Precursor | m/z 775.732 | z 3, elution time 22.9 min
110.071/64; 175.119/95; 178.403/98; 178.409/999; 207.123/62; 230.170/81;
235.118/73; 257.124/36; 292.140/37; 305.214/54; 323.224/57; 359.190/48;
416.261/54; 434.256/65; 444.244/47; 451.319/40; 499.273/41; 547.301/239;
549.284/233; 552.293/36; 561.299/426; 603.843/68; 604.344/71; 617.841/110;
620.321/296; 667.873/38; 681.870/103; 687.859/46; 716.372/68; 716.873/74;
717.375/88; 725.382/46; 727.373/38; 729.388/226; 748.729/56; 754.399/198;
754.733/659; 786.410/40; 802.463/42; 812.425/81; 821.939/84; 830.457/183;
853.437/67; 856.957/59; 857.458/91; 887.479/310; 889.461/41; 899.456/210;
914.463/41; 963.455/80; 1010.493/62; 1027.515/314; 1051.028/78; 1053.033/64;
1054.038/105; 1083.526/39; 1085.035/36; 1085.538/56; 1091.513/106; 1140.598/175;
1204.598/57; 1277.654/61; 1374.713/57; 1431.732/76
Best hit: [TMTpro]-EDAPIGPHLQSM[Oxidation]PSEQIR (0.99)
Formula: C93[13C]7H162N26[15N]2O33S; Species: Homo sapiens; Residues whose order the peaks leave open: P7-H8, P13-E15, Q16-I17
Identified fragments: b8²⁺ 561.299 | y9-CH4SO 1027.515 | b6 887.479 | b3 620.321 | b2 549.284 | y6 729.388 | y8-CH4SO 899.456 | parent-CH4SO³⁺ 754.399 | b5 830.457 | y10-CH4SO 1140.598 | b9²⁺ 617.841 | y9 1091.513 | b10²⁺ 681.870 | y1 175.119 | b4 717.375 | y7-CH4SO 812.425 | y8 963.455 | y13-CH4SO 1431.732 | b11-NH3²⁺ 716.873 | y15²⁺ 853.437 | b1 434.256 | Imm-H 110.071 | b16-H2O²⁺ 1010.493 | y11-CH4SO 1277.654 | y10 1204.598 | y12-CH4SO 1374.713 | tag ion 305.214 | y3 416.261 | b11²⁺ 725.382 | a5 802.463 | int GPH 292.140 | b8-H2O²⁺ 552.293

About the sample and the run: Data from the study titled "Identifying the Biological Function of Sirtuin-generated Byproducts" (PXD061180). The sample is from Homo sapiens. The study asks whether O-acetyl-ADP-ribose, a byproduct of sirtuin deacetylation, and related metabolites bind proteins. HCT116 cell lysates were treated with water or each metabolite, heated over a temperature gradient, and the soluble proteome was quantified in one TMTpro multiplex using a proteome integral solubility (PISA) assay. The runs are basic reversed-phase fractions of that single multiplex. Conditions of this sample: strain: HCT116; material: cell lysate; extract: soluble fraction after 48-58 °C heat gradient; multiplexed treatments: water control, O-acetyl-ADP-ribose, ADP-ribose, nicotinamide, NAD, AMP (1 mM each). Enzyme: trypsin. Instrument: Orbitrap Fusion Lumos, HCD.